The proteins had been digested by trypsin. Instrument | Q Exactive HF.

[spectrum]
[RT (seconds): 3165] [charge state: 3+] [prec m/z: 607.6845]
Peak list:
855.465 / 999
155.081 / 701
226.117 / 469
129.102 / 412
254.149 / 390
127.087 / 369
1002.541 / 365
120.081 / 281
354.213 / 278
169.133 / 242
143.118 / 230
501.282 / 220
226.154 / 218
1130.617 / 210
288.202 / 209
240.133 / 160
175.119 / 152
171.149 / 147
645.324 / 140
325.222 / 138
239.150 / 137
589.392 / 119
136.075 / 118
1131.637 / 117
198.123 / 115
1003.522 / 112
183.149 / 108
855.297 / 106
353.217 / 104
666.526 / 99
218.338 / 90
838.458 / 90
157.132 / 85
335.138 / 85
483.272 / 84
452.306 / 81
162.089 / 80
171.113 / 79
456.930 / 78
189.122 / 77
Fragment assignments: y1 +R = 175.12, y2 +L = 288.20, y5 +NNE = 645.32, y7 +PL = 855.47, y8 +F = 1002.54, y9 +K = 1130.62, b2 +GP = 155.08, b3 +V = 254.15, b4 +V = 353.22, a2 = 127.09, a3 = 226.15, a4 = 325.22, internal PQ-CO = 198.12, internal PQ = 226.12, internal PQK = 354.21, internal PQKF = 501.28, imm F = 120.08
Assignment: GPVVLPQKFPLNNELR
Probability: 99%
Modifications: none
Chemical formula: C84H137N23O22
Error: +0.4 ppm
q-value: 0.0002
Source protein: Conidial surface nicotinamide adenine dinucleotide glycohydrolase nadA (nadA, Q4WL81)
Protein positions: 56-71
Order taken from the database: G1-P2, L5-Q7, P10-L11, N12-E14